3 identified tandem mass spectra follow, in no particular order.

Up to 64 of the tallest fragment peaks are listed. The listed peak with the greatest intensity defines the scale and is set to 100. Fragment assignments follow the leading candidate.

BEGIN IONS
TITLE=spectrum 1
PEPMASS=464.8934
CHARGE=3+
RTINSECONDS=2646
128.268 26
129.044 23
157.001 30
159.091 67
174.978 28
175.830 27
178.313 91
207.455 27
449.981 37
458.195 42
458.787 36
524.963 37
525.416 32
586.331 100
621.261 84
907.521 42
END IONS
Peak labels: 586.331 y5, 458.195 b4, 621.261 b5, 159.091 immonium W
Likeliest peptide: RDDAYWPEGKR (prob. 0.90)
Stretches of unproven order: R1-A4, P7-R11

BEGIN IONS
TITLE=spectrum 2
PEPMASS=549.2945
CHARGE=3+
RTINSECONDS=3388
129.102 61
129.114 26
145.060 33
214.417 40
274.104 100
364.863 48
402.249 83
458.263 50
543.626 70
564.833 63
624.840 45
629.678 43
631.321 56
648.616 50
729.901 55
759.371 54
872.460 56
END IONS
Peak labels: 402.249 y4, 631.321 y6, 759.371 y7, 872.460 y8, 564.833 y10²⁺, 458.263 y12³⁺, 145.060 b2, 274.104 b3, 543.626 p-NH3³⁺, 129.114 immonium R
Likeliest peptide: SGEMIKKIQNDAGVR (prob. 0.99)
Stretches of unproven order: S1-G2, M4-I5, N10-D11, A12-R15

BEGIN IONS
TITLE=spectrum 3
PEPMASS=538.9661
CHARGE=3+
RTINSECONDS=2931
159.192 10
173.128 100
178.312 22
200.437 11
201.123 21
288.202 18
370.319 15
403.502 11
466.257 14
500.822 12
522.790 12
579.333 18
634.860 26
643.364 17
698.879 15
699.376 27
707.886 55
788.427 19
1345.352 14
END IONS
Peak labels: 288.202 y2, 788.427 y6, 522.790 y8²⁺, 579.333 y9²⁺, 643.364 y10²⁺, 707.886 y11²⁺, 201.123 b2, 699.376 b6, 634.860 y10-NH3²⁺, 698.879 y11-H2O²⁺, 173.128 a2
Likeliest peptide: SLEQLQKENKELR (prob. 0.99)
Stretches of unproven order: S1-L2, E8-E11, L12-R13

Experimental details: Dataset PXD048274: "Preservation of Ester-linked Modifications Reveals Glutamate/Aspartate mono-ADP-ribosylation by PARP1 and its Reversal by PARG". This one is from Homo sapiens. Conditions of this sample: strain: U2OS; material: cells; genotype: HPF1 knockout; treatment: hydrogen peroxide; dose: 2 mM; time: 10 min; extract: whole cell lysate, mono-ADP-ribose peptide enrichment. Digestion of the proteins employed trypsin. MS instrument: Orbitrap Fusion Lumos | fragmentation: HCD.